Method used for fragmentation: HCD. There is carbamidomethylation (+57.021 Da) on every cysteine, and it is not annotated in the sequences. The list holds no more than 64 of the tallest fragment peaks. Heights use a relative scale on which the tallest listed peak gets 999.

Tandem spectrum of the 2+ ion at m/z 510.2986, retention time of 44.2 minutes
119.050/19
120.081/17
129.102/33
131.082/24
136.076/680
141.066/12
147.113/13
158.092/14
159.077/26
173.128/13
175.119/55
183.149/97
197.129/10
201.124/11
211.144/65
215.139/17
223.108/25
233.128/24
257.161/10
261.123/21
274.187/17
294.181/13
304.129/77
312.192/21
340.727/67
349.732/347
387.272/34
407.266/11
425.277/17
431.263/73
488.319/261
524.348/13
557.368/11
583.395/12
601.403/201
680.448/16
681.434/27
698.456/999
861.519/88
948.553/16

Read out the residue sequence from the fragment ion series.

For the precursor at m/z 510.2986 in charge state 2+, the neutral mass is 1018.583 Da.

Take water plus a proton (19.018) as the start and read the y series from the C-terminus:
y1 175.119: +156.101 = R
y2 274.187: +99.068 = V
y3 387.272: +113.085 = L/I
y4 488.319: +101.047 = T
y5 601.403: +113.084 = L/I
y6 698.456: +97.053 = P
y7 861.519: +163.063 = Y
y8 948.553: +87.034 = S
End of the y ladder to MH+: 71.04 = A

We match the spectrum to ASYPLTLVR, calculated mass 1018.581 Da. Caveat: nothing in these steps tells L from I.

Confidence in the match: almost certain
Fragment assignments: 131.082 (a2); 136.076 (Imm-Y); 141.066 (b2-H2O); 158.092 (y1-NH3); 159.077 (b2); 175.119 (y1); 183.149 (internal PL-CO); 197.129 (internal LT-H2O); 211.144 (internal PL); 215.139 (internal LT); 233.128 (internal YP-CO); 257.161 (y2-NH3); 261.123 (internal YP); 274.187 (y2); 294.181 (internal PLT-H2O); 304.129 (b3-H2O); 312.192 (internal PLT); 340.727 (y6-H2O^2); 349.732 (y6^2); 387.272 (y3); 425.277 (internal PLTL); 431.263 (y7^2); 488.319 (y4); 524.348 (internal PLTLV); 583.395 (y5-H2O); 601.403 (y5); 680.448 (y6-H2O); 681.434 (y6-NH3); 698.456 (y6); 861.519 (y7); 948.553 (y8)